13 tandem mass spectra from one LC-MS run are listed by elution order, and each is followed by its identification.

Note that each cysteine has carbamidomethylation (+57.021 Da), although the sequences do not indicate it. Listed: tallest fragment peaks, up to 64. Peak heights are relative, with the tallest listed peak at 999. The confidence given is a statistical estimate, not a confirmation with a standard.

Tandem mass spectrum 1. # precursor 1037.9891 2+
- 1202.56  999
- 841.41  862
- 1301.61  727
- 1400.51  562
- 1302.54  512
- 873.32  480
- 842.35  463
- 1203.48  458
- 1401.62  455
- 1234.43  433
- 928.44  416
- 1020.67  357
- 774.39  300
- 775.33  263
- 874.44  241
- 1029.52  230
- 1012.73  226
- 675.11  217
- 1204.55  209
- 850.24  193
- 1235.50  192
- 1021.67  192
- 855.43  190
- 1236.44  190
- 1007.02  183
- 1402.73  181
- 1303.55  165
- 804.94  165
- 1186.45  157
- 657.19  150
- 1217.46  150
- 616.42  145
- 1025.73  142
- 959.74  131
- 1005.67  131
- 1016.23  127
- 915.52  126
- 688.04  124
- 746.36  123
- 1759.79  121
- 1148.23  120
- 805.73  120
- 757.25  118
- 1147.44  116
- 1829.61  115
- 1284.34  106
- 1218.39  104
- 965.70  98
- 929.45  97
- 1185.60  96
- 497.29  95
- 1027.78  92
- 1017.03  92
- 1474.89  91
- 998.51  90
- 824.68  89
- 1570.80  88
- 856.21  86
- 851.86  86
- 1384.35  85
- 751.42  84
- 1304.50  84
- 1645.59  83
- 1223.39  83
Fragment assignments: 616.42 is y6; 841.41 is y9; 928.44 is y10; 1202.56 is y12; 1301.61 is y13; 1400.51 is y14; 1570.80 is y16; 675.11 is b6; 774.39 is b7; 873.32 is b8; 1147.44 is b10; 1234.43 is b11; 1829.61 is b18; 657.19 is b6-H2O; 757.25 is b7-NH3; 855.43 is b8-H2O; 1217.46 is b11-NH3; 746.36 is a7; 842.35 is y9 isotope; 874.44 is b8 isotope; 929.45 is y10 isotope; 1203.48 is y12 isotope; 1218.39 is b11-NH3 isotope; 1235.50 is b11 isotope; 1302.54 is y13 isotope; 1401.62 is y14 isotope
Ranking:
#1 CSEQGIVVCNSPGANANAVK | almost certain
Bond coverage: 8 of 19 | From protein: D-3-phosphoglycerate dehydrogenase (B2M23_00270, A0AAC9W1P4) | Protein positions: 69-88

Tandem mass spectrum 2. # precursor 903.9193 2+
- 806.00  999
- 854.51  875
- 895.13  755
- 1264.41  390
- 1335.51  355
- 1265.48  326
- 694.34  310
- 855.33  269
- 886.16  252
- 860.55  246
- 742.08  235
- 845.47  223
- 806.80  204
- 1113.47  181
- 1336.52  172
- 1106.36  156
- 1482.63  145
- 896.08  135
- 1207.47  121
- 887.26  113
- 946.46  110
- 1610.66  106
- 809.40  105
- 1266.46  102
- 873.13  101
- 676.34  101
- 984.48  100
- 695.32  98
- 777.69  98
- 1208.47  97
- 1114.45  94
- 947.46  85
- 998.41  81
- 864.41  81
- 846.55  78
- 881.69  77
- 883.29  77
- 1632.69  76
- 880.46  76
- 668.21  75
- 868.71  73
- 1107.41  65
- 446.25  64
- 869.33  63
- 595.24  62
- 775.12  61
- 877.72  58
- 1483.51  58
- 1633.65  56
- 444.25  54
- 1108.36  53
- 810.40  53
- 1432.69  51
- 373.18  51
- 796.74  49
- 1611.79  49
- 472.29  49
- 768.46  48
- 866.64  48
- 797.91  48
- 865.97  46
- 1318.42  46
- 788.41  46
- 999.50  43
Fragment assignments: 446.25 is y4; 694.34 is y6; 809.40 is y7; 946.46 is y8; 1106.36 is y9; 1207.47 is y10; 1264.41 is y11; 1335.51 is y12; 668.21 is y12(2+); 1482.63 is y13; 742.08 is y13(2+); 1610.66 is y15; 806.00 is y15(2+); 854.51 is y16(2+); 472.29 is b5; 998.41 is b10; 1113.47 is b11; 1432.69 is b14; 1632.69 is b16; 676.34 is y6-H2O; 595.24 is y10-H2O(2+); 768.46 is y14-H2O(2+); 845.47 is y16-H2O(2+); 444.25 is a5; 895.13 is prec-H2O(2+); 695.32 is y6 isotope; 810.40 is y7 isotope; 947.46 is y8 isotope; 999.50 is b10 isotope; 1107.41 is y9 isotope; 1114.45 is b11 isotope; 1208.47 is y10 isotope; 1265.48 is y11 isotope; 1336.52 is y12 isotope; 1483.51 is y13 isotope; 1611.79 is y15 isotope; 1633.65 is b16 isotope
Ranking:
#1 VPGAFAGTCHDTFAAER | almost certain
Bond coverage: 13 of 16 | From protein: Ribose-5-phosphate isomerase (B2M23_01950, A0AAC9QRL3) | Protein positions: 78-94

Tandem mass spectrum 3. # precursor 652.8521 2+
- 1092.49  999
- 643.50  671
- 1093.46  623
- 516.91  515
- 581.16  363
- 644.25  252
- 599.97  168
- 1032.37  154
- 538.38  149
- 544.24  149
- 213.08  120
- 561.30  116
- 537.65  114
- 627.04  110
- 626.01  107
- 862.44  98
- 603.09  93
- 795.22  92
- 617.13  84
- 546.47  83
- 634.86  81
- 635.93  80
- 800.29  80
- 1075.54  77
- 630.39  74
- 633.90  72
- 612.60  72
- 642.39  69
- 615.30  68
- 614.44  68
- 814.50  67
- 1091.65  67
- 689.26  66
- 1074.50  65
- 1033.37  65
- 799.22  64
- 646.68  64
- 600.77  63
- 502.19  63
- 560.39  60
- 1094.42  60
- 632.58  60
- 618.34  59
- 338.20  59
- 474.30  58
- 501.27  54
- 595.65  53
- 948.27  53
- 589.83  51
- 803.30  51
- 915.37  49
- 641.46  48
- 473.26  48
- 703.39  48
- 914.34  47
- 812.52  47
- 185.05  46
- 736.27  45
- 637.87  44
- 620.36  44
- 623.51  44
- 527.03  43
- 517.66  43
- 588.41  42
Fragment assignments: 561.30 is y5; 862.44 is y8; 1092.49 is y10; 213.08 is b2; 544.24 is b5; 642.39 is y6-H2O; 1074.50 is y10-H2O; 1075.54 is y10-NH3; 185.05 is a2; 643.50 is prec-H2O(2+); 1093.46 is y10 isotope
Ranking:
#1 VIDDTTVTIAEK | highly likely
Bond coverage: 4 of 11 | From protein: Large ribosomal subunit protein bL9 (rplI, A0ABT5UTN9) | Protein positions: 71-82

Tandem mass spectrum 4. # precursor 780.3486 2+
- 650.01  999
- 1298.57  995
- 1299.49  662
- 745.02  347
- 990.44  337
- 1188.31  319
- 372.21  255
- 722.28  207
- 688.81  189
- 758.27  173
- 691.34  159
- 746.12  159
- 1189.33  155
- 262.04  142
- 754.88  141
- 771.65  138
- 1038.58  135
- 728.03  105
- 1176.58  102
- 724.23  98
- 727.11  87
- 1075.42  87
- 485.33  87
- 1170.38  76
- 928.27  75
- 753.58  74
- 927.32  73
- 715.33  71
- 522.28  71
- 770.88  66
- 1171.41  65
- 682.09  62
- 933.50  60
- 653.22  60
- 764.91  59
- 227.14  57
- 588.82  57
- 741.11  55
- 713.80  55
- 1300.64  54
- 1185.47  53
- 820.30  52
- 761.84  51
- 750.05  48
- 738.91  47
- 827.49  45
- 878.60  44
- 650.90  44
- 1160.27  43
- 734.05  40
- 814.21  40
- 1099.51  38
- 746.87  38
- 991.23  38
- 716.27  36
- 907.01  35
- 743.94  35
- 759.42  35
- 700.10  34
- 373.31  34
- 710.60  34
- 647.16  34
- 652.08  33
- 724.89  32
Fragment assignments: 372.21 is y3; 485.33 is y4; 715.33 is y6; 878.60 is y7; 1038.58 is y8; 1298.57 is y10; 650.01 is y10(2+); 262.04 is b2; 522.28 is b4; 682.09 is b5; 1075.42 is b8; 1188.31 is b9; 928.27 is b7-H2O; 1170.38 is b9-H2O; 771.65 is prec-H2O(2+); 373.31 is y3 isotope; 716.27 is y6 isotope; 1171.41 is b9-H2O isotope; 1189.33 is b9 isotope; 1299.49 is y10 isotope
Ranking:
#1 TCPYCYTEIPQK | almost certain
Bond coverage: 6 of 11 | From protein: Large-conductance mechanosensitive channel (mscL, A0AAC9W3C9) | Protein positions: 113-124

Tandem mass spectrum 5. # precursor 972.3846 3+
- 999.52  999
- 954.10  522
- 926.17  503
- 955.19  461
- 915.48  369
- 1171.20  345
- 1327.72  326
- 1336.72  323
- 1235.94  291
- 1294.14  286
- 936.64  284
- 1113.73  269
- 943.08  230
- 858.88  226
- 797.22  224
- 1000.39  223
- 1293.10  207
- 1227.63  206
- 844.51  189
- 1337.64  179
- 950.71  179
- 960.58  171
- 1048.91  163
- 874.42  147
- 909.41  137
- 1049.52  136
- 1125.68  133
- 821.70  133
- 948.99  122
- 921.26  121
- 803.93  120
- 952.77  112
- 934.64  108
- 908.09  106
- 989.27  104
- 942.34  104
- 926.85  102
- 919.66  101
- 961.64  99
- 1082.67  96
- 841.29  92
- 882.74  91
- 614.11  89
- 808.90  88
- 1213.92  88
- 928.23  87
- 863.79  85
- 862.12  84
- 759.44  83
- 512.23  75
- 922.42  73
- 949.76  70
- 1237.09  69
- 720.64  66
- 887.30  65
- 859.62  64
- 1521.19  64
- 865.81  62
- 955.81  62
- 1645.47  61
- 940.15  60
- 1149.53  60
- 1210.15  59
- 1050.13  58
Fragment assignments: 803.93 is y13(2+); 926.17 is y15(2+); 999.52 is y16(2+); 1048.91 is y17(2+); 1113.73 is y18(2+); 1171.20 is y19(2+); 1235.94 is y20(2+); 1293.10 is y21(2+); 1336.72 is y22(2+); 915.48 is y23(3+); 955.81 is b17(2+); 1327.72 is b23(2+)
Ranking:
#1 GDASDEDEVFEDDEELDEEQKNDDK | highly likely
Bond coverage: 12 of 24 | From protein: Small basic protein (B2M23_19240, A0AAC9W4A5) | Protein positions: 169-193

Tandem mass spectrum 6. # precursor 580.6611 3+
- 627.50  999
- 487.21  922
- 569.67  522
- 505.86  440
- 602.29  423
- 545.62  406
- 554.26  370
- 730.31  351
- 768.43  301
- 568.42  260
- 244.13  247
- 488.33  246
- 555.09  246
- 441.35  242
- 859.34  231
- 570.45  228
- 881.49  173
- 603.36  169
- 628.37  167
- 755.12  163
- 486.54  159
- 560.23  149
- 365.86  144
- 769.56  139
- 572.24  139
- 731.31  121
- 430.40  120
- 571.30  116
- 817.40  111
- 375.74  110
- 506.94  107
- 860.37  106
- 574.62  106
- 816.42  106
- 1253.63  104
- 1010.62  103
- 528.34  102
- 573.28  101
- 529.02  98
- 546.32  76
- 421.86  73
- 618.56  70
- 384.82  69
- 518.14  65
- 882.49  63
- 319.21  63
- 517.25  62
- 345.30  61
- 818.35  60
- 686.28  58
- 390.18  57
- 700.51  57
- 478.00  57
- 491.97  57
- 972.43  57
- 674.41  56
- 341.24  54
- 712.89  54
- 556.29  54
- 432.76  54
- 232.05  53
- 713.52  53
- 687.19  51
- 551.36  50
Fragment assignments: 232.05 is y2; 319.21 is y3; 390.18 is y4; 487.21 is y5; 244.13 is y5(2+); 602.29 is y6; 730.31 is y7; 365.86 is y7(2+); 859.34 is y8; 430.40 is y8(2+); 972.43 is y9; 486.54 is y9(2+); 700.51 is y13(2+); 341.24 is b3; 568.42 is b5; 768.43 is b7; 384.82 is b7(2+); 881.49 is b8; 441.35 is b8(2+); 1010.62 is b9; 505.86 is b9(2+); 569.67 is b10(2+); 1253.63 is b11; 627.50 is b11(2+); 755.12 is b14(2+); 551.36 is b5-NH3; 574.62 is prec-H2O(3+); 488.33 is y5 isotope; 603.36 is y6 isotope; 731.31 is y7 isotope; 769.56 is b7 isotope; 860.37 is y8 isotope; 882.49 is b8 isotope
Ranking:
#1 KIVNITVLEQDPASGR | almost certain
Bond coverage: 10 of 15

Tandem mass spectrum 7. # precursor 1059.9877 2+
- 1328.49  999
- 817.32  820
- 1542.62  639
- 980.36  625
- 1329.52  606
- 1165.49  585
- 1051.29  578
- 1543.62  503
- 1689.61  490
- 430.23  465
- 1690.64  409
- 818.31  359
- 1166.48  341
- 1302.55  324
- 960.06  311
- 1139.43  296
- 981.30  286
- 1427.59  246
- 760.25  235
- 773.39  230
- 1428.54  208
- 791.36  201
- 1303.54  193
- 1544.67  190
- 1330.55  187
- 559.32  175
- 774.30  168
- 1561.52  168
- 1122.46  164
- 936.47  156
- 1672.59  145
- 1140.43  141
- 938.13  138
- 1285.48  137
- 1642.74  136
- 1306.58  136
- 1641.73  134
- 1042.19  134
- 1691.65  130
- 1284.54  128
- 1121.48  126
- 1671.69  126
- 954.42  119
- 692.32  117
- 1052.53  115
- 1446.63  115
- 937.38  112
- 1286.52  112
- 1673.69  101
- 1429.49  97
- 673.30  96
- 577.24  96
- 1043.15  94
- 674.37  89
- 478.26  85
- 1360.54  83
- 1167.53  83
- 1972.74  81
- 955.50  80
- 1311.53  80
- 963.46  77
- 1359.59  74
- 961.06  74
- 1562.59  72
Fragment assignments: 430.23 is y4; 673.30 is y6; 760.25 is y7; 817.32 is y8; 980.36 is y9; 1165.49 is y11; 1328.49 is y12; 1427.59 is y13; 1542.62 is y14; 1641.73 is y15; 960.06 is y17(2+); 478.26 is b4; 577.24 is b5; 692.32 is b6; 791.36 is b7; 954.42 is b8; 1139.43 is b10; 1302.55 is b11; 1359.59 is b12; 1446.63 is b13; 1561.52 is b14; 1689.61 is b15; 1972.74 is b18; 963.46 is y9-NH3; 1311.53 is y12-NH3; 559.32 is b5-H2O; 773.39 is b7-H2O; 936.47 is b8-H2O; 1121.48 is b10-H2O; 1122.46 is b10-NH3; 1284.54 is b11-H2O; 1285.48 is b11-NH3; 1671.69 is b15-H2O; 1672.59 is b15-NH3; 818.31 is y8 isotope; 955.50 is b8 isotope; 981.30 is y9 isotope; 1140.43 is b10 isotope; 1166.48 is y11 isotope; 1286.52 is b11-NH3 isotope; 1303.54 is b11 isotope; 1329.52 is y12 isotope; 1543.62 is y14 isotope; 1562.59 is b14 isotope; 1642.74 is y15 isotope; 1673.69 is b15-NH3 isotope; 1690.64 is b15 isotope
Ranking:
#1 SINYVDVYNAYGSDQPADK | almost certain
Bond coverage: 13 of 18

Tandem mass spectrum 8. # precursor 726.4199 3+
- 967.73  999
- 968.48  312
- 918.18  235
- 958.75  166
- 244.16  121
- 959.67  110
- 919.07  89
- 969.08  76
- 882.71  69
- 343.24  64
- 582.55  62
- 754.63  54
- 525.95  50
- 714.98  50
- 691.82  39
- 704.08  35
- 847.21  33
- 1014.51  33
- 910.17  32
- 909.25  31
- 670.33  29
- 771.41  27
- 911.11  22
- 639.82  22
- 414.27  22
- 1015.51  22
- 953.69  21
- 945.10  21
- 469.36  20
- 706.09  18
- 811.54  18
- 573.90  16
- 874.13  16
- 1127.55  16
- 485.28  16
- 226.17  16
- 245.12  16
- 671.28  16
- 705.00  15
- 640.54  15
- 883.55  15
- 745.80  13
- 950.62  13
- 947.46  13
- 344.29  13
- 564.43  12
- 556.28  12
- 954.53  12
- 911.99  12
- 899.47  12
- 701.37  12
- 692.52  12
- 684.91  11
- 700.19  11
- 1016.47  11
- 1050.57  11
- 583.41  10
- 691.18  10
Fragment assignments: 244.16 is y2; 343.24 is y3; 414.27 is y4; 670.33 is y7; 771.41 is y8; 1014.51 is y10; 525.95 is b9(2+); 582.55 is b10(2+); 639.82 is b11(2+); 704.08 is b12(2+); 754.63 is b13(2+); 847.21 is b15(2+); 882.71 is b16(2+); 918.18 is b17(2+); 967.73 is b18(2+); 958.75 is b18-H2O(2+); 671.28 is y7 isotope; 1015.51 is y10 isotope
Ranking:
#1 RLLNQAQLLLDQTNAAAVPK | almost certain
Bond coverage: 9 of 19

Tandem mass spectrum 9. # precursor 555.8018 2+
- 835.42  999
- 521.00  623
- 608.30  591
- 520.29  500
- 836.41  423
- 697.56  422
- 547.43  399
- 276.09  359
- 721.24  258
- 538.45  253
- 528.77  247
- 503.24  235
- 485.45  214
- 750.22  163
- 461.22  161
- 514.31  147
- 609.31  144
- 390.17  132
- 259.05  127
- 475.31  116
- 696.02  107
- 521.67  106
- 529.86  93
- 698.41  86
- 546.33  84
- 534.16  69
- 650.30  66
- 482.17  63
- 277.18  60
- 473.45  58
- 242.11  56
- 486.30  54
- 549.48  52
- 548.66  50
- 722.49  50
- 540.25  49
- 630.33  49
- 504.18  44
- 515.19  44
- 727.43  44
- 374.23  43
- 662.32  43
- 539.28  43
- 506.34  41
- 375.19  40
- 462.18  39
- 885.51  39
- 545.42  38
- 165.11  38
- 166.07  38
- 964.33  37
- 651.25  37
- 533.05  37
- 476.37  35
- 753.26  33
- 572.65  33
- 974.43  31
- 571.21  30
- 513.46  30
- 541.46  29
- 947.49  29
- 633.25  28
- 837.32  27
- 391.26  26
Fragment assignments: 374.23 is y3; 461.22 is y4; 608.30 is y5; 721.24 is y6; 835.42 is y7; 276.09 is b2; 390.17 is b3; 503.24 is b4; 650.30 is b5; 964.33 is b8; 242.11 is y2-H2O; 259.05 is b2-NH3; 633.25 is b5-NH3; 947.49 is b8-NH3; 391.26 is b3 isotope; 462.18 is y4 isotope; 504.18 is b4 isotope; 609.31 is y5 isotope; 651.25 is b5 isotope; 836.41 is y7 isotope
Ranking:
#1 FQNIFSNLK | almost certain
Bond coverage: 6 of 8 | From protein: Signal recognition particle protein (ffh, A0AAC9W485) | Protein positions: 10-18

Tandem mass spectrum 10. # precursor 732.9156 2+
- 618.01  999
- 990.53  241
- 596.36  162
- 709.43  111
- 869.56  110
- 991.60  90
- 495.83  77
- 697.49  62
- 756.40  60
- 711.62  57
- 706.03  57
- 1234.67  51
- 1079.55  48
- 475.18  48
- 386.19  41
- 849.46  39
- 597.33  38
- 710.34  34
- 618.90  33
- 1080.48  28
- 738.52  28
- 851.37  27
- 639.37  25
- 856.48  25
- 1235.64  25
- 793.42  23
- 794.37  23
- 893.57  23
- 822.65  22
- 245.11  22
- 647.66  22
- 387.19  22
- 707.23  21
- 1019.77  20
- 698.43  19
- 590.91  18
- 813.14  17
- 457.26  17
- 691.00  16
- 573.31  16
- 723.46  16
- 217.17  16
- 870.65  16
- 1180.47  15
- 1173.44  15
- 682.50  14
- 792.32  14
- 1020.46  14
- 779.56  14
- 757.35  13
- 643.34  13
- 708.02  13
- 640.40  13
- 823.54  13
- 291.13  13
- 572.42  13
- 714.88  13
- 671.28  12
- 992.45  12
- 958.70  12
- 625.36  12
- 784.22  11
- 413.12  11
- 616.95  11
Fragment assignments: 386.19 is y3; 596.36 is y5; 709.43 is y6; 893.57 is y8; 990.53 is y9; 495.83 is y9(2+); 1234.67 is y11; 618.01 is y11(2+); 475.18 is b4; 643.34 is b6; 756.40 is b7; 869.56 is b8; 1079.55 is b10; 851.37 is b8-H2O; 597.33 is y5 isotope; 710.34 is y6 isotope; 757.35 is b7 isotope; 870.65 is b8 isotope; 991.60 is y9 isotope; 1080.48 is b10 isotope; 1235.64 is y11 isotope
Ranking:
#1 TEPFPAIIPIPNR | almost certain
Bond coverage: 7 of 12 | From protein: V-type ATP synthase subunit F (B2M23_17665, A0AAC9QXC4) | Protein positions: 69-81

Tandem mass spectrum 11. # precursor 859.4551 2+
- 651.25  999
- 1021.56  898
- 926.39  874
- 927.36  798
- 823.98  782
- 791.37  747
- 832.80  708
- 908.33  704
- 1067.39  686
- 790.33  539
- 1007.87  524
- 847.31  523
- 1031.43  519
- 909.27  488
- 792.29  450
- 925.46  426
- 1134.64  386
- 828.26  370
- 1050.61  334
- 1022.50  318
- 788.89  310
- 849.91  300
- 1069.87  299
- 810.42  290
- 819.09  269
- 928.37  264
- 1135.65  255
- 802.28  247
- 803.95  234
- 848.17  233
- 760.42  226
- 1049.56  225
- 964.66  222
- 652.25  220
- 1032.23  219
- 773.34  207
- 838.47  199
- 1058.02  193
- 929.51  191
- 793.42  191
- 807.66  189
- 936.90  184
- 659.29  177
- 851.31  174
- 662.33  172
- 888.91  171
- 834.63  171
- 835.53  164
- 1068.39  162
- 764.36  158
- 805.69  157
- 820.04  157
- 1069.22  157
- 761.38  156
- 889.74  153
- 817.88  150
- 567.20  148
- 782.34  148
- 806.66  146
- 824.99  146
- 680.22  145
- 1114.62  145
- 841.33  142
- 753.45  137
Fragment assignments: 651.25 is y5; 764.36 is y6; 851.31 is y7; 908.33 is y8; 1021.56 is y9; 1134.64 is y10; 810.42 is b8; 1067.39 is b11; 567.20 is b6-NH3; 680.22 is b7-NH3; 1049.56 is b11-H2O; 652.25 is y5 isotope; 909.27 is y8 isotope; 1022.50 is y9 isotope; 1068.39 is b11 isotope; 1135.65 is y10 isotope
Ranking:
#1 GEGLNLIIGSIPYEDK | highly likely
Bond coverage: 6 of 15

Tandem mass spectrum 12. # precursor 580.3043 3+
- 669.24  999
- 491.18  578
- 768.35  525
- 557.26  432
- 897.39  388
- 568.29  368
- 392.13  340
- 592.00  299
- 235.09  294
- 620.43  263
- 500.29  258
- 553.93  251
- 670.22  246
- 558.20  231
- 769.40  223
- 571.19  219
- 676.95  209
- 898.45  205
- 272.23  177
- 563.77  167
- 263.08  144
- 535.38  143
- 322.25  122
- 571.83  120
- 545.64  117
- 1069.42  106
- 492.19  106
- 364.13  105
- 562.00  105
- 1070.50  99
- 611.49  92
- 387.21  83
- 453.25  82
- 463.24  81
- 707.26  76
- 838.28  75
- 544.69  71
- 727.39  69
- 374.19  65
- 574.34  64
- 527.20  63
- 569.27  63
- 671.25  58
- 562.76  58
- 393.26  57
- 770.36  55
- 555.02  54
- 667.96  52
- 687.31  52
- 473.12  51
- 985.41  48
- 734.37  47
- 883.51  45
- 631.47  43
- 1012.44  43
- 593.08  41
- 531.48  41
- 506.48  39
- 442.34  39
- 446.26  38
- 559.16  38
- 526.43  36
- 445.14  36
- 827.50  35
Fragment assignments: 272.23 is y2; 387.21 is y3; 500.29 is y4; 557.26 is y5; 727.39 is y7; 364.13 is y7(2+); 883.51 is b8; 442.34 is b8(2+); 1012.44 is b9; 1069.42 is b10; 535.38 is b10(2+); 592.00 is b11(2+); 620.43 is b12(2+); 676.95 is b13(2+); 734.37 is b14(2+); 526.43 is b10-H2O(2+); 611.49 is b12-H2O(2+); 667.96 is b13-H2O(2+)
Ranking:
#1 ELNANDIIEGIGLDPR | highly likely
Bond coverage: 7 of 15 | From protein: UDP-glucose 6-dehydrogenase (B2M23_07255, A0AAC9QTH5) | Protein positions: 222-237

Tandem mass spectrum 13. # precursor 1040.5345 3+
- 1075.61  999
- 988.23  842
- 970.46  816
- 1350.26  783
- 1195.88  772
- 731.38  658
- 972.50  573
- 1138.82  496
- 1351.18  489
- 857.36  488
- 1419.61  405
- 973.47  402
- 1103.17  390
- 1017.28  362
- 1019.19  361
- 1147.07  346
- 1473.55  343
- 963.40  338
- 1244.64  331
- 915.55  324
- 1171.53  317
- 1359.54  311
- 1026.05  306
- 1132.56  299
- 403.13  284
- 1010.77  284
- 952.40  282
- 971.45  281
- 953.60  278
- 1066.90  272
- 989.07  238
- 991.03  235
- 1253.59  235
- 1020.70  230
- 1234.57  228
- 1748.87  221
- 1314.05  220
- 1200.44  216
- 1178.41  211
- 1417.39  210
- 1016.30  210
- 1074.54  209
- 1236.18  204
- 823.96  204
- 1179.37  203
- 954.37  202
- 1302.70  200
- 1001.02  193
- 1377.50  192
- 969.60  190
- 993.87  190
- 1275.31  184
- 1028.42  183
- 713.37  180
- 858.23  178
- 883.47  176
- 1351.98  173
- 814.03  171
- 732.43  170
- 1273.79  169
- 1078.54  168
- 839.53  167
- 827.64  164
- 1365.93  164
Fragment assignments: 403.13 is y3; 731.38 is y6; 915.55 is y8; 972.50 is y9; 883.47 is y16(2+); 1075.61 is y20(2+); 1132.56 is y21(2+); 857.36 is b8; 970.46 is b9; 1253.59 is b12; 1074.54 is b20(2+); 1103.17 is b21(2+); 1138.82 is b22(2+); 1302.70 is b25(2+); 1359.54 is b26(2+); 1473.55 is b28(2+); 713.37 is y6-H2O; 952.40 is b9-H2O; 1350.26 is b26-H2O(2+); 732.43 is y6 isotope; 858.23 is b8 isotope; 971.45 is b9 isotope; 973.47 is y9 isotope
Ranking:
#1 TTGIEIEIIPGETEAAMDYLGAINTIDIR | highly likely
Bond coverage: 11 of 28

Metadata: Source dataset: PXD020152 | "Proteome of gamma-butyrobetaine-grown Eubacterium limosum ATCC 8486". The material is from Eubacterium limosum. Cells lysed (RIPA, urea/thiourea), TCA precipitated, reduced, alkylated, trypsin digested; online 2D LC (high-pH C18 in 8 fractions, then low-pH C18) on Orbitrap Fusion, data-dependent MS/MS. Experimental condition: strain: ATCC 8486; genome: CP019962.1; material: cells; treatment: gamma-butyrobetaine as growth substrate; dose: 50 mM; medium: defined anaerobic low salt medium. Digestion protease: trypsin. Instrument used: Orbitrap Fusion. Fragment m/z values are accurate only to about 0.5.